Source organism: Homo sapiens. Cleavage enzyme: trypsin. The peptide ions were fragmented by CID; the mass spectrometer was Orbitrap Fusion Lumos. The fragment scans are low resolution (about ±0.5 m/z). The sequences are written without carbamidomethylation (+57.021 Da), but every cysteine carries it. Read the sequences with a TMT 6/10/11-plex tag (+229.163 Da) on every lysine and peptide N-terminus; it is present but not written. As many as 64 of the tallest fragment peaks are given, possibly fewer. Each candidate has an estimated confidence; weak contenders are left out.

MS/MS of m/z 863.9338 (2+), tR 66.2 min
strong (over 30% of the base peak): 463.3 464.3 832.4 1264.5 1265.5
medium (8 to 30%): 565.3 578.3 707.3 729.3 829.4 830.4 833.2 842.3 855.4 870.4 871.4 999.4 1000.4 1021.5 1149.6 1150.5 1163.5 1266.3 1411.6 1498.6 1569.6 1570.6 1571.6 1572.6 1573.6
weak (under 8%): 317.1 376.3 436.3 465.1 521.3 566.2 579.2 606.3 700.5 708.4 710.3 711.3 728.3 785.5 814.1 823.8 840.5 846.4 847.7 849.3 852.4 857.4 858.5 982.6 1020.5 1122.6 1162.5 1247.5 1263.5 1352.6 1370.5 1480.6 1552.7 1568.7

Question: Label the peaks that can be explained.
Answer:
376.3,y1 +K
463.3,y2 +S
578.3,y3 +D
707.3,y4 +E
870.4,y5 +Y
999.4,y6 +E
1162.5,y7 +Y
1263.5,y8 +T
317.1,b1 +S
565.3,b3 +FT
728.3,b4 +Y
857.4,b5 +E
1020.5,b6 +Y
1149.6,b7 +E
1264.5,b8 +D
852.4,y5-H2O
710.3,b4-H2O
711.3,b4-NH3
1247.5,b8-NH3
436.3,a2
700.5,a4
829.4,a5
579.2,y3 M+1
708.4,y4 M+1
858.5,b5 M+1

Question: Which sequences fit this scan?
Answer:
* SFTYEYEDSK (0.99)

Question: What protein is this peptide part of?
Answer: Ankyrin repeat domain-containing protein 11 (ANKRD11, Q6UB99), residues 656 to 665.